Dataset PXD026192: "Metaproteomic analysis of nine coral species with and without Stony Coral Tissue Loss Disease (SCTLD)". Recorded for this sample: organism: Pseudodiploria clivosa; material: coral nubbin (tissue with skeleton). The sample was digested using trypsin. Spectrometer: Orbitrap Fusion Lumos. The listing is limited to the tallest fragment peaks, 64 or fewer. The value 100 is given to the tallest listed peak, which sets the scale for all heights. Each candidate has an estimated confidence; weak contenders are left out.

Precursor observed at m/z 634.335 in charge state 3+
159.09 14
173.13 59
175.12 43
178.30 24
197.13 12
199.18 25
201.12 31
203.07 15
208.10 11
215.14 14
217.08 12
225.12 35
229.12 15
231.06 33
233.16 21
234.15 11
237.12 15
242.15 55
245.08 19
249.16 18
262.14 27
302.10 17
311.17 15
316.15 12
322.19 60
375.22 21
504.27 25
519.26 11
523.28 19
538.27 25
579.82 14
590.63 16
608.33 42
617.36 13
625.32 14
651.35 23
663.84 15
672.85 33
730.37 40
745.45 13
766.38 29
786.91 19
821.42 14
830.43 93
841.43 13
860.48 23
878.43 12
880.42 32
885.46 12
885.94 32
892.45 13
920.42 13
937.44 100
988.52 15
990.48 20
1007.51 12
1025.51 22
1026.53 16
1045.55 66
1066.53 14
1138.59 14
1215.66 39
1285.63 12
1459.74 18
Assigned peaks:
internal SL-CO 173.13
internal SL 201.12
internal N(deam)E-CO 217.08
b(2)-NH3 225.12
internal LN(deam) 229.12
b(2) 242.15
internal N(deam)E 245.08
y(2) 262.14
internal N(deam)EG 302.10
b(3)-H2O 311.17
internal SLN(deam) 316.15
y(3) 375.22
y(4) 504.27
y(9)++ 523.28
y(10)++ 579.82
y(11)++ 608.33
y(5) 617.36
y(12)-H2O++ 663.84
y(12)++ 672.85
y(13)++ 730.37
y(6) 745.45
y(14)++ 786.91
y(15)-H2O++ 821.42
y(15)++ 830.43
y(7) 860.48
y(16)-H2O++ 885.46
y(16)-NH3++ 885.94
y(8) 988.52
y(9) 1045.55
y(11) 1215.66
y(13) 1459.74
Candidate sequences:
- LQSLN(deam)EGLGQDKIELN(deam)K: almost certain
Chemical formula: C81H137N21O31
Share of listed intensity explained: 54%
Bonds covered: 14 of 16
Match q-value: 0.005
Observed mass: 1899.983 Da
Order taken from the database: L1-Q2, N16-K17